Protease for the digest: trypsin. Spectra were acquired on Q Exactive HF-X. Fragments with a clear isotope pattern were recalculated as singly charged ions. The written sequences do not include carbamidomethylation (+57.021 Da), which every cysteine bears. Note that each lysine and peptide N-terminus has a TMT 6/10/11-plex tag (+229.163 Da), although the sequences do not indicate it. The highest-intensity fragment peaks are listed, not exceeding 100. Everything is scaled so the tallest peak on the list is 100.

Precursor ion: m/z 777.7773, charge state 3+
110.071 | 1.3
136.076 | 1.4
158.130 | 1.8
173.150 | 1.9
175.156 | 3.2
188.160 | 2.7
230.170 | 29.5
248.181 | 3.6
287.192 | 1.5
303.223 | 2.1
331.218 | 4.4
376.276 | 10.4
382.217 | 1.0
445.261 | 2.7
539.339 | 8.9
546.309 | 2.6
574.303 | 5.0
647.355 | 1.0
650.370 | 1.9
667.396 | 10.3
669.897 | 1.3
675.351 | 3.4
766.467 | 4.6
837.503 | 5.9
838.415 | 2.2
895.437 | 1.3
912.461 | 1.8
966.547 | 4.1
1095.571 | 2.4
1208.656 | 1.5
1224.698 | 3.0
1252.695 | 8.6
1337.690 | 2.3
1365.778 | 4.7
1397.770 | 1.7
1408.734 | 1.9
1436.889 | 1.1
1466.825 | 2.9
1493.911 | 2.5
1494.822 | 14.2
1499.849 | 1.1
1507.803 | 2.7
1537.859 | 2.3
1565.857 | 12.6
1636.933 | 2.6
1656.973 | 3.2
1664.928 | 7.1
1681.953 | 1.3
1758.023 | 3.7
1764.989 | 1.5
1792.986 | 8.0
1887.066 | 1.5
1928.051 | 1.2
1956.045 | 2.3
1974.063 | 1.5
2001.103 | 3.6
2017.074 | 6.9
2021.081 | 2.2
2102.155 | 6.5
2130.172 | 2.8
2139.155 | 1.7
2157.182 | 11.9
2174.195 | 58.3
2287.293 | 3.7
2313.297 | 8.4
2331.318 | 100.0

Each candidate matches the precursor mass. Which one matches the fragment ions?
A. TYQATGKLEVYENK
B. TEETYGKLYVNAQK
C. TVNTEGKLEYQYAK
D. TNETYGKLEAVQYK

D
Matched b and y fragment ions: 4 for A, 4 for B, 4 for C and 25 for D.

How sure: near certain
Peak identities: 376.276 [y1] | 539.339 [y2] | 667.396 [y3] | 766.467 [y4] | 837.503 [y5] | 966.547 [y6] | 1436.889 [y8] | 1493.911 [y9] | 1656.973 [y10] | 1758.023 [y11] | 1887.066 [y12] | 2001.103 [y13] | 331.218 [b1] | 445.261 [b2] | 574.303 [b3] | 675.351 [b4] | 838.415 [b5] | 895.437 [b6] | 1252.695 [b7] | 1365.778 [b8] | 1494.822 [b9] | 1565.857 [b10] | 1664.928 [b11] | 1792.986 [b12] | 1956.045 [b13] | 650.370 [y3-17] | 303.223 [a1] | 546.309 [a3] | 647.355 [a4] | 1224.698 [a7] | 1466.825 [a9] | 1537.859 [a10] | 1636.933 [a11] | 1764.989 [a12] | 1928.051 [a13] | 2331.318 [prec] | 136.076 [imm Y] | 230.170 [whole tag]